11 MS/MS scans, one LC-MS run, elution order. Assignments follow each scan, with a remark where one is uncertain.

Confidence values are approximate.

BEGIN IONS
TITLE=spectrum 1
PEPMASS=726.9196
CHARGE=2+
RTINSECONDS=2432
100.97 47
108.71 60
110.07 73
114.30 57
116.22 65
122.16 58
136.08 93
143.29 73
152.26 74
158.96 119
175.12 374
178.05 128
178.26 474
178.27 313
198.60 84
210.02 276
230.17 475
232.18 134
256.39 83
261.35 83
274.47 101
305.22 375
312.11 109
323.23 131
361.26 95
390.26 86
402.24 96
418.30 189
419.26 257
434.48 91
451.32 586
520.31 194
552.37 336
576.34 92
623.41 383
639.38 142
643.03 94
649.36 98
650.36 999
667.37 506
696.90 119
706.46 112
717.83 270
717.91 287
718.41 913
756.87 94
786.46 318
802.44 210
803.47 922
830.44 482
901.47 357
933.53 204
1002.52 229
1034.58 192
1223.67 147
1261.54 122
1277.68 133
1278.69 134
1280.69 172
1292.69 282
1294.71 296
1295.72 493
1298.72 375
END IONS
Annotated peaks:
| m/z | ion |
|---|---|
| 451.32 | y1+ |
| 552.37 | y2+ |
| 623.41 | y3+ |
| 786.46 | y4+ |
| 933.53 | y5+ |
| 1034.58 | y6+ |
| 419.26 | b1+ |
| 520.31 | b2+ |
| 667.37 | b3+ |
| 830.44 | b4+ |
| 901.47 | b5+ |
| 1002.52 | b6+ |
| 649.36 | b3-H2O+ |
| 639.38 | a3+ |
| 802.44 | a4+ |
| 717.91 | parent-H2O++ |
| 718.41 | parent-NH3++ |
| 136.08 | imm(Y) |
| 305.22 | intact tag |
Best hit: (+304.21)-NTFYATK(+304.21) 0.99
Modified residues: a TMTpro tag on the N-terminus and a TMTpro tag on K7; Calculated mass: 1451.8270 Da; Error: -1.6 ppm; Intensity explained: 41%; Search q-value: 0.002

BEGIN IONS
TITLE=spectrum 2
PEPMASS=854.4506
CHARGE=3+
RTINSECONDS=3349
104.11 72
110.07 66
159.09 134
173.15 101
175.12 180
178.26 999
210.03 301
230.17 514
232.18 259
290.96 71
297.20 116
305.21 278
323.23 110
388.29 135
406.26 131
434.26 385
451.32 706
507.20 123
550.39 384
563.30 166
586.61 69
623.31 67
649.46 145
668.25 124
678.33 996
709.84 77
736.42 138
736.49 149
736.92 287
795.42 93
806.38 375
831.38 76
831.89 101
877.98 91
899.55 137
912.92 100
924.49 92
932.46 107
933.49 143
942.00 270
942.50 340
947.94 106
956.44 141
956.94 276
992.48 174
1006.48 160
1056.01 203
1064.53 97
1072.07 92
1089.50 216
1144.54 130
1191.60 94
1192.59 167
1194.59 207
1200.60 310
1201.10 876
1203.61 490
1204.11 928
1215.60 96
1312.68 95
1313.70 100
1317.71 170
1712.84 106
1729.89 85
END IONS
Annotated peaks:
| m/z | ion |
|---|---|
| 451.32 | y1+ |
| 550.39 | y2+ |
| 649.46 | y3+ |
| 736.49 | y4+ |
| 899.55 | y5+ |
| 736.42 | y9++ |
| 877.98 | y12++ |
| 942.00 | y13++ |
| 434.26 | b1+ |
| 563.30 | b2+ |
| 678.33 | b3+ |
| 806.38 | b4+ |
| 1089.50 | b7+ |
| 623.31 | b8++ |
| 831.38 | b11++ |
| 912.92 | b12++ |
| 956.44 | b13++ |
| 933.49 | y13-NH3++ |
| 947.94 | b13-NH3++ |
| 406.26 | a1+ |
| 159.09 | imm(W) |
| 305.21 | intact tag |
| 831.89 | b11++ isotope |
| 942.50 | y13++ isotope |
| 956.94 | b13++ isotope |
Best hit: (+304.21)-EEDQPADRWTEYSVVK(+304.21) at M+1 0.99
Modified residues: a TMTpro tag on the N-terminus and a TMTpro tag on K16; Calculated mass: 2559.3102 Da; Intensity explained: 42%; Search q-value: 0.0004

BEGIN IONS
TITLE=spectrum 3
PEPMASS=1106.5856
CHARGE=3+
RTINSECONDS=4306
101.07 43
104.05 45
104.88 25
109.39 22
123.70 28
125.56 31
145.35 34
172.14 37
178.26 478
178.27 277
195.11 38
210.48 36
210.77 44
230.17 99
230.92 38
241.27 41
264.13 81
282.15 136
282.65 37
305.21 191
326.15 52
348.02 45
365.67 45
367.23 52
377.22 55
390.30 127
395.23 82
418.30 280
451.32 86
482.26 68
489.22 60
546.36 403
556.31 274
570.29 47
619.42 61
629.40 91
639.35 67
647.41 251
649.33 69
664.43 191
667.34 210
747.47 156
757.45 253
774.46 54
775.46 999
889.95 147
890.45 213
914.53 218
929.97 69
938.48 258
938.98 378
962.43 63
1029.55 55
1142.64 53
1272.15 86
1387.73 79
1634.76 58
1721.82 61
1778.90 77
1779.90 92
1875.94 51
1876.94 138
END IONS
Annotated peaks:
| m/z | ion |
|---|---|
| 451.32 | y1+ |
| 914.53 | y4+ |
| 1029.55 | y5+ |
| 1142.64 | y6+ |
| 1387.73 | y9+ |
| 1778.90 | y12+ |
| 889.95 | y12++ |
| 1875.94 | y13+ |
| 938.48 | y13++ |
| 418.30 | b1+ |
| 546.36 | b2+ |
| 647.41 | b3+ |
| 775.46 | b4+ |
| 929.97 | y13-NH3++ |
| 629.40 | b3-H2O+ |
| 757.45 | b4-H2O+ |
| 390.30 | a1+ |
| 619.42 | a3+ |
| 747.47 | a4+ |
| 195.11 | internal PP |
| 264.13 | internal PPS-H2O |
| 282.15 | internal PPS |
| 326.15 | internal PPM |
| 395.23 | internal PPSL |
| 482.26 | internal PPSLS |
| 489.22 | internal PPMY |
| 570.29 | internal PSLSGQ |
| 101.07 | imm(Q) |
| 104.05 | imm(M) |
| 305.21 | intact tag |
| 890.45 | y12++ isotope |
| 938.98 | y13++ isotope |
| 1779.90 | y12+ isotope |
| 1876.94 | y13+ isotope |
Best hit: (+304.21)-LQTQPPSLSGQPPMYSGTLDC(+57.02)FRK(+304.21) at M+1 0.90
Modified residues: a TMTpro tag on the N-terminus, carbamidomethylation on C21 and a TMTpro tag on K24; Calculated mass: 3315.7241 Da; Intensity explained: 68%; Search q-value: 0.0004

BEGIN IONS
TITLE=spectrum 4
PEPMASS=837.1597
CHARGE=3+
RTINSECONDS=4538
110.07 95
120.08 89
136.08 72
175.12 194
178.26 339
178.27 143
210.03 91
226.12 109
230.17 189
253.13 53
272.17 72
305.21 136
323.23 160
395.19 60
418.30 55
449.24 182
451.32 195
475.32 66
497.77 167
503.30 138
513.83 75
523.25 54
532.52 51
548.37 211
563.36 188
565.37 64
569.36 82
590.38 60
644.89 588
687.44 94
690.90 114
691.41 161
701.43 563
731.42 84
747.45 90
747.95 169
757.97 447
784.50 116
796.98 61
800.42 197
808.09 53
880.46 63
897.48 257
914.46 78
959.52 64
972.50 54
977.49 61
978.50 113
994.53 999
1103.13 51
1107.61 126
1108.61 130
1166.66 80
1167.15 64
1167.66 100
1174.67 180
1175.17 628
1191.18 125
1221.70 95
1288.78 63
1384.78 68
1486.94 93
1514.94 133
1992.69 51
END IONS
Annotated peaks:
| m/z | ion |
|---|---|
| 175.12 | y1+ |
| 503.30 | y4+ |
| 800.42 | y7+ |
| 897.48 | y8+ |
| 449.24 | y8++ |
| 994.53 | y9+ |
| 497.77 | y9++ |
| 1107.61 | y10+ |
| 475.32 | b2+ |
| 513.83 | b7++ |
| 563.36 | b8++ |
| 1288.78 | b9+ |
| 644.89 | b9++ |
| 701.43 | b10++ |
| 1514.94 | b11+ |
| 757.97 | b11++ |
| 880.46 | y8-NH3+ |
| 784.50 | b5-NH3+ |
| 1486.94 | a11+ |
| 226.12 | internal PQ |
| 395.19 | internal PPAE |
| 523.25 | internal PPAEQ |
| 136.08 | imm(Y) |
| 305.21 | intact tag |
| 1108.61 | y10+ isotope |
Best hit: (+304.21)-GLVRAPQVYILPPPAEQLSR at M+1 0.99
Modified residues: a TMTpro tag on the N-terminus; Calculated mass: 2507.4549 Da; Intensity explained: 53%; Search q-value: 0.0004

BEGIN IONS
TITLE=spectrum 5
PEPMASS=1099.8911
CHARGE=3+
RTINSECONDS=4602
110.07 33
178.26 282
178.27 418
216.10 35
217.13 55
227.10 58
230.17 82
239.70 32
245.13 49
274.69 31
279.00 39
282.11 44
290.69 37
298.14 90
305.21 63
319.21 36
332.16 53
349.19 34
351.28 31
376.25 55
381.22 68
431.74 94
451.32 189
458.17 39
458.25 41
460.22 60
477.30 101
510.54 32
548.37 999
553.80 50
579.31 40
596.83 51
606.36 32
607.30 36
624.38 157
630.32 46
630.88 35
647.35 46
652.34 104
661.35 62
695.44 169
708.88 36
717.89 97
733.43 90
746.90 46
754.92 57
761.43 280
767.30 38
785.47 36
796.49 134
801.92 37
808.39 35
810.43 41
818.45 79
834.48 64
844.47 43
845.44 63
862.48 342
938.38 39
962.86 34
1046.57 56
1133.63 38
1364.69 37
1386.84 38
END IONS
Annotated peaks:
| m/z | ion |
|---|---|
| 451.32 | y1+ |
| 548.37 | y2+ |
| 274.69 | y2++ |
| 695.44 | y3+ |
| 796.49 | y4+ |
| 1133.63 | y7+ |
| 1364.69 | y9+ |
| 376.25 | b1+ |
| 477.30 | b2+ |
| 761.43 | b4+ |
| 381.22 | b4++ |
| 862.48 | b5+ |
| 431.74 | b5++ |
| 553.80 | b7++ |
| 661.35 | b9++ |
| 717.89 | b10++ |
| 810.43 | b12++ |
| 606.36 | b3-H2O+ |
| 844.47 | b5-H2O+ |
| 652.34 | b9-H2O++ |
| 708.88 | b10-H2O++ |
| 801.92 | b12-NH3++ |
| 733.43 | a4+ |
| 834.48 | a5+ |
| 216.10 | internal SQ |
| 217.13 | internal PF-CO |
| 227.10 | internal PE |
| 245.13 | internal PF |
| 298.14 | internal PEA |
| 332.16 | internal PFS |
| 458.17 | internal PEAC(+57.02) |
| 460.22 | internal PFSQ |
| 630.32 | internal PFSQLG |
| 110.07 | imm(H) |
| 305.21 | intact tag |
Best hit: (+304.21)-ATFHTPFSQLGQSPEAC(+57.02)SSYTFPK(+304.21) at M+1 0.99
Modified residues: a TMTpro tag on the N-terminus, carbamidomethylation on C17 and a TMTpro tag on K24; Calculated mass: 3295.6469 Da; Intensity explained: 65%; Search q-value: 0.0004

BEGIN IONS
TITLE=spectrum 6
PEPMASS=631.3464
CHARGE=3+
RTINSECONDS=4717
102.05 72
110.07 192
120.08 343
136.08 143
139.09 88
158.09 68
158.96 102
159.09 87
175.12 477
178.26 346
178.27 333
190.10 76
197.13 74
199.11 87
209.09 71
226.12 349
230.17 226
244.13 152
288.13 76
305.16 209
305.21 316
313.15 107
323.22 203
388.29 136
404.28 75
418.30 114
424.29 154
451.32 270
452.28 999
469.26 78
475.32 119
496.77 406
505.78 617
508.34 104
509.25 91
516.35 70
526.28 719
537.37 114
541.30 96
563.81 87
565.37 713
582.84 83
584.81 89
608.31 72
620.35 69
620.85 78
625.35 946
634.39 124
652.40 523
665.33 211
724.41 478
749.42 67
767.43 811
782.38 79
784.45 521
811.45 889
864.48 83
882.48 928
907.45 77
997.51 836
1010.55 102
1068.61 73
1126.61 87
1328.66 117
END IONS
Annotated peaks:
| m/z | ion |
|---|---|
| 175.12 | y1+ |
| 469.26 | y3+ |
| 526.28 | y4+ |
| 625.35 | y5+ |
| 724.41 | y6+ |
| 811.45 | y7+ |
| 882.48 | y8+ |
| 997.51 | y9+ |
| 1010.55 | b6+ |
| 505.78 | b6++ |
| 541.30 | b7++ |
| 584.81 | b8++ |
| 158.09 | y1-NH3+ |
| 305.16 | y2-NH3+ |
| 509.25 | y4-NH3+ |
| 608.31 | y5-NH3+ |
| 864.48 | y8-H2O+ |
| 496.77 | b6-H2O++ |
| 120.08 | imm(F) |
| 305.21 | intact tag |
Best hit: FISDK(+304.21)DASVVGFFR 0.99
Modified residues: a TMTpro tag on K5; Calculated mass: 1891.0164 Da; Error: +0.5 ppm; Intensity explained: 48%; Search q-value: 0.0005

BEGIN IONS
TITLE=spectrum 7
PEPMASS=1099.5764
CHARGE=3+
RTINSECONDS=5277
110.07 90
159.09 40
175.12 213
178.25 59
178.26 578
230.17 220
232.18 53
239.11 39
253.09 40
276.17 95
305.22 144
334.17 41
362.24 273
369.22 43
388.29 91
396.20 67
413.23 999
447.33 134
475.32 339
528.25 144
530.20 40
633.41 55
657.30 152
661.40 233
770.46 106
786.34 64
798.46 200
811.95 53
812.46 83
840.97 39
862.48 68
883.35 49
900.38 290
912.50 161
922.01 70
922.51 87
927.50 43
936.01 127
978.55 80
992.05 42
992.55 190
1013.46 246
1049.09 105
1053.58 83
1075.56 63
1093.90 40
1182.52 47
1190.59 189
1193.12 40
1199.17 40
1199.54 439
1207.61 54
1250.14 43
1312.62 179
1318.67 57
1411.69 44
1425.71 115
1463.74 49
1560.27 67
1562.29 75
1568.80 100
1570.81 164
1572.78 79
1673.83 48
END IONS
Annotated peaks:
| m/z | ion |
|---|---|
| 175.12 | y1+ |
| 276.17 | y2+ |
| 413.23 | y3+ |
| 528.25 | y4+ |
| 657.30 | y5+ |
| 786.34 | y6+ |
| 900.38 | y7+ |
| 1013.46 | y8+ |
| 1199.54 | y9+ |
| 1312.62 | y10+ |
| 1425.71 | y11+ |
| 1572.78 | y12+ |
| 1673.83 | y13+ |
| 1053.58 | y14++ |
| 362.24 | b1+ |
| 475.32 | b2+ |
| 661.40 | b3+ |
| 798.46 | b4+ |
| 912.50 | b5+ |
| 1075.56 | b6+ |
| 1190.59 | b7+ |
| 811.95 | b8++ |
| 862.48 | b9++ |
| 936.01 | b10++ |
| 992.55 | b11++ |
| 1049.09 | b12++ |
| 396.20 | y3-NH3+ |
| 883.35 | y7-NH3+ |
| 1182.52 | y9-NH3+ |
| 927.50 | b10-NH3++ |
| 447.33 | a2+ |
| 633.41 | a3+ |
| 770.46 | a4+ |
| 239.11 | internal HT |
| 253.09 | internal DH |
| 530.20 | internal HNYD |
| 110.07 | imm(H) |
| 159.09 | imm(W) |
| 305.22 | intact tag |
Best hit: (+304.21)-GIWHNYDK(+304.21)TFLIWINEEDHTR at M+1 0.99
Modified residues: a TMTpro tag on the N-terminus and a TMTpro tag on K8; Calculated mass: 3294.7071 Da; Intensity explained: 73%; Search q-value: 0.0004

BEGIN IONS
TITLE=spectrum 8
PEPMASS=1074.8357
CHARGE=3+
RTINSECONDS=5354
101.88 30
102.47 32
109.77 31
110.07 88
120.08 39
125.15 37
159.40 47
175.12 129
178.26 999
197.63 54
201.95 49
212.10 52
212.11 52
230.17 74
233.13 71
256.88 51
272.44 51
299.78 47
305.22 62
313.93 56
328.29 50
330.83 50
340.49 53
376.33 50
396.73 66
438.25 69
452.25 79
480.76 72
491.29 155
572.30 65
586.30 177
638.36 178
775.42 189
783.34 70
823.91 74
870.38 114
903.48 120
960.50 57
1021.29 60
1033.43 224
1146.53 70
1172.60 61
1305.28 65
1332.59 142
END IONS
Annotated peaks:
| m/z | ion |
|---|---|
| 175.12 | y1+ |
| 783.34 | y6+ |
| 870.38 | y7+ |
| 1033.43 | y8+ |
| 1146.53 | y9+ |
| 1332.59 | y10+ |
| 491.29 | b1+ |
| 638.36 | b2+ |
| 775.42 | b3+ |
| 903.48 | b4+ |
| 452.25 | b4++ |
| 960.50 | b5+ |
| 480.76 | b5++ |
| 586.30 | b7++ |
| 823.91 | b12++ |
| 212.10 | internal PN |
| 110.07 | imm(H) |
| 120.08 | imm(F) |
| 305.22 | intact tag |
Best hit: (+304.21)-WFHQGPNPYSGAQDWIYSGSYWDR at M+1 0.98
Modified residues: a TMTpro tag on the N-terminus; Calculated mass: 3220.4752 Da; Intensity explained: 48%; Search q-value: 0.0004

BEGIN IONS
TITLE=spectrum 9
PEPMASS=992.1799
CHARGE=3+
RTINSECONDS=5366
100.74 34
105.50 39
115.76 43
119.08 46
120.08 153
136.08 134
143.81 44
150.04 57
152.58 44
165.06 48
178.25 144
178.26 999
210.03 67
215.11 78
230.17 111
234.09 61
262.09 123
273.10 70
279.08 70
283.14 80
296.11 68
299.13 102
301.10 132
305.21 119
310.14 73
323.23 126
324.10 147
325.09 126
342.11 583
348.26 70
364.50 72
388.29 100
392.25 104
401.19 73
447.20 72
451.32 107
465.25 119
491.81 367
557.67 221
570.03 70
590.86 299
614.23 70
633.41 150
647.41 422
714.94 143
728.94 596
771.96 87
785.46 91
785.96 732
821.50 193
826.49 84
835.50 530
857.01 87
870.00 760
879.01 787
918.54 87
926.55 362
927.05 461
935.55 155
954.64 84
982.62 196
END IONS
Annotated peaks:
| m/z | ion |
|---|---|
| 342.11 | y2+ |
| 392.25 | b1+ |
| 982.62 | b4+ |
| 491.81 | b4++ |
| 590.86 | b6++ |
| 647.41 | b7++ |
| 728.94 | b8++ |
| 785.96 | b9++ |
| 835.50 | b10++ |
| 879.01 | b11++ |
| 935.55 | b12++ |
| 324.10 | y2-H2O+ |
| 826.49 | b10-H2O++ |
| 870.00 | b11-H2O++ |
| 926.55 | b12-H2O++ |
| 234.09 | internal TC(+57.02)-CO |
| 262.09 | internal TC(+57.02) |
| 136.08 | imm(Y) |
| 305.21 | intact tag |
| 927.05 | b12-H2O++ isotope |
Best hit: (+304.21)-STGK(+304.21)PTLYNVSLIMSDTGGTC(+57.02)Y at M+1 0.90
Modified residues: a TMTpro tag on the N-terminus, a TMTpro tag on K4 and carbamidomethylation on C21; Calculated mass: 2972.5120 Da; Intensity explained: 60%; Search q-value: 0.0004

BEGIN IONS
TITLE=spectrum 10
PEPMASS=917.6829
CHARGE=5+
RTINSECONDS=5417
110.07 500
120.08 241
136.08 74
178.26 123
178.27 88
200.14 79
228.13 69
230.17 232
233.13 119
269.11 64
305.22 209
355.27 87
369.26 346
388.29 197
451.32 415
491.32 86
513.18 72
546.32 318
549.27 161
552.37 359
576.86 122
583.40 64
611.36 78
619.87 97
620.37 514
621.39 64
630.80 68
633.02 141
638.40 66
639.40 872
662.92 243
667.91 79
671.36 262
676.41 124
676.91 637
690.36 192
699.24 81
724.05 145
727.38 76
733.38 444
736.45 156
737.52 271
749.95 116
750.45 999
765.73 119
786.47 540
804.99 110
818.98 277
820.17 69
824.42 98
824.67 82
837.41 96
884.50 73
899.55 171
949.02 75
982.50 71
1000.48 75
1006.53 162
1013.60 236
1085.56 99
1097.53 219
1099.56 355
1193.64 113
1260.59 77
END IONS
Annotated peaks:
| m/z | ion |
|---|---|
| 451.32 | y1+ |
| 552.37 | y2+ |
| 639.40 | y3+ |
| 786.47 | y4+ |
| 899.55 | y5+ |
| 1013.60 | y6+ |
| 1193.64 | y14++ |
| 737.52 | b1+ |
| 369.26 | b1++ |
| 491.32 | b3++ |
| 576.86 | b5++ |
| 620.37 | b6++ |
| 676.91 | b7++ |
| 750.45 | b8++ |
| 818.98 | b9++ |
| 546.32 | b9+++ |
| 884.50 | b10++ |
| 949.02 | b11++ |
| 633.02 | b11+++ |
| 1006.53 | b12++ |
| 671.36 | b12+++ |
| 690.36 | b13+++ |
| 1099.56 | b14++ |
| 733.38 | b14+++ |
| 765.73 | b15+++ |
| 621.39 | y3-H2O+ |
| 611.36 | b6-H2O++ |
| 667.91 | b7-H2O++ |
| 200.14 | internal IN-CO |
| 228.13 | internal IN |
| 269.11 | internal HM |
| 513.18 | internal HMED |
| 837.41 | internal C(+57.02)EK(+304.21)D |
| 982.50 | internal PYC(+57.02)EK(+304.21) |
| 1097.53 | internal PYC(+57.02)EK(+304.21)D |
| 110.07 | imm(H) |
| 120.08 | imm(F) |
| 136.08 | imm(Y) |
| 305.22 | intact tag |
Best hit: (+304.21)-K(+304.21)PFGNSLFHMEDGEPYC(+57.02)EK(+304.21)DYINLFSTK(+304.21) at M+1 0.99
Modified residues: a TMTpro tag on the N-terminus, a TMTpro tag on K1, carbamidomethylation on C17, a TMTpro tag on K19 and a TMTpro tag on K28; Calculated mass: 4582.3659 Da; Intensity explained: 78%; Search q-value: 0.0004

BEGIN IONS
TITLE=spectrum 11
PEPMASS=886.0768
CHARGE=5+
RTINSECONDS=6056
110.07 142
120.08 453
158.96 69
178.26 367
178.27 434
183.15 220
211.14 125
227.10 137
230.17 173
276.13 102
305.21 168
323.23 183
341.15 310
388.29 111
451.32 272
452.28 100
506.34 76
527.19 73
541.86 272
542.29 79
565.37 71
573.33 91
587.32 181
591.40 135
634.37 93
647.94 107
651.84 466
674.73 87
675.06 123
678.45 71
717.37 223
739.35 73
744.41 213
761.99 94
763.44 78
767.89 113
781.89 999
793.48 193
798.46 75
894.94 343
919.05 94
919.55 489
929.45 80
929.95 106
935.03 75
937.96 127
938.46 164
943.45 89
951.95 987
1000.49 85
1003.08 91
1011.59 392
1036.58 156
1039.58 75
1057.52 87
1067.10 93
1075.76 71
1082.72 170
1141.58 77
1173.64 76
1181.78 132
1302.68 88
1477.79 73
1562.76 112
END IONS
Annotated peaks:
| m/z | ion |
|---|---|
| 451.32 | y1+ |
| 506.34 | y3++ |
| 1082.72 | y4+ |
| 541.86 | y4++ |
| 1181.78 | y5+ |
| 591.40 | y5++ |
| 647.94 | y6++ |
| 761.99 | y8++ |
| 919.55 | y11++ |
| 1011.59 | y13++ |
| 674.73 | y13+++ |
| 452.28 | b1+ |
| 565.37 | b2+ |
| 678.45 | b3+ |
| 793.48 | b4+ |
| 1036.58 | b6+ |
| 1173.64 | b7+ |
| 587.32 | b7++ |
| 1302.68 | b8+ |
| 651.84 | b8++ |
| 717.37 | b9++ |
| 1562.76 | b10+ |
| 781.89 | b10++ |
| 894.94 | b12++ |
| 951.95 | b13++ |
| 1003.08 | y13-NH3++ |
| 1067.10 | y14-NH3++ |
| 943.45 | b13-NH3++ |
| 227.10 | internal EP |
| 276.13 | internal FQ |
| 341.15 | internal PEN |
| 527.19 | internal HEME |
| 110.07 | imm(H) |
| 120.08 | imm(F) |
| 305.21 | intact tag |
| 675.06 | y13+++ isotope |
Best hit: (+304.21)-FILDGWHEMEPENP(+15.99)LFQPSPSMNNLVAQK(+304.21)K(+304.21) at M+1 0.75; (+304.21)-FILDGWHEMEPENPLFQP(+15.99)SPSMNNLVAQK(+304.21)K(+304.21) at M+1 0.10; (+304.21)-FILDGWHEMEPENPLFQPSPSM(+15.99)NNLVAQK(+304.21)K(+304.21) at M+1 0.05
Too few site-determining ions to place the modification firmly.

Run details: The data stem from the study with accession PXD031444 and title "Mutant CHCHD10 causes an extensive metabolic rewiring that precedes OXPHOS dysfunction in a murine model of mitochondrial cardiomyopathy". The sample originates from Mus musculus. Conditions of this sample: material: heart. Digestion of the proteins employed trypsin. Mass spectrometer Orbitrap Fusion Lumos, fragmentation HCD.